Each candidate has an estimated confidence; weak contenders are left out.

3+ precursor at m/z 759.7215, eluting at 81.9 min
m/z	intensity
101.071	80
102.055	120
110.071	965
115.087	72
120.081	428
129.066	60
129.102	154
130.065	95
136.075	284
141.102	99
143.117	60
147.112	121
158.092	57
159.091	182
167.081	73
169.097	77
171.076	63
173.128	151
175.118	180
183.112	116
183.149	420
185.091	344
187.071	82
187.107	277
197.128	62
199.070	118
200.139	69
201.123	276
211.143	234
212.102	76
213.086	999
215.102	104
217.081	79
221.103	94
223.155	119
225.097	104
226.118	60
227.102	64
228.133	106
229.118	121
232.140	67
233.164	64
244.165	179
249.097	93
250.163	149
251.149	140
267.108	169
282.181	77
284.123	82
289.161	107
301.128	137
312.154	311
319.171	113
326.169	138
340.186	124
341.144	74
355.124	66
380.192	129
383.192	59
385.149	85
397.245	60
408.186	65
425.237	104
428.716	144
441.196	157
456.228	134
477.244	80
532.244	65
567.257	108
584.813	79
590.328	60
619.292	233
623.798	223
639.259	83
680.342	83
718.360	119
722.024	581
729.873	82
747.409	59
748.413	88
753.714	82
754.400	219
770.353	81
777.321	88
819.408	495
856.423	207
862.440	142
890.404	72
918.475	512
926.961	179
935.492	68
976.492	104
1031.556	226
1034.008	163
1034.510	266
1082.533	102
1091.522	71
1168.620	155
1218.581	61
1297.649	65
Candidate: IPDVESEPIEHLVTVYHSGR
Chance of being right: 99%
Chemical formula: C101H157N27O33
Calculated mass: 2276.1437 Da
Explained intensity: 51%
Bond coverage: 17 of 19
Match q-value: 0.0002
Assigned peaks: 102.055 E immonium, 110.071 H immonium, 136.075 Y immonium, 158.092 y1-17, 175.118 y1, 183.149 a2, 211.143 b2, 232.140 y2, 312.154 int. PDV, 319.171 y3, 326.169 b3, 340.186 int. EPI, 380.192 int. IEH, 397.245 a4, 425.237 b4, 441.196 int. PDVE, 456.228 y4, 477.244 int. PIEH, 584.813 y10(2+), 590.328 int. PIEHL, 619.292 y5, 623.798 b11(2+), 680.342 b12(2+), 718.360 y6, 722.024 y19(3+), 729.873 b13(2+), 753.714 parent-18(3+), 754.400 y13(2+), 770.353 b7, 819.408 y7, 862.440 y15(2+), 918.475 y8, 926.961 y16(2+), 976.492 y17(2+), 1031.556 y9, 1034.008 y18(2+), 1034.510 y18(2+) iso1, 1082.533 y19(2+), 1091.522 b10-18, 1168.620 y10, 1297.649 y11

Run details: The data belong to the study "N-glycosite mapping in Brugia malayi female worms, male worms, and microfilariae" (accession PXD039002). The sample was taken from Brugia malayi. Sample conditions: material: microfilariae; time: microfilariae; treatment: PNGase F deglycosylation in 18O water; extract: total tryptic peptides (no enrichment). enzyme=trypsin. Spectra from Q Exactive, fragmentation method HCD.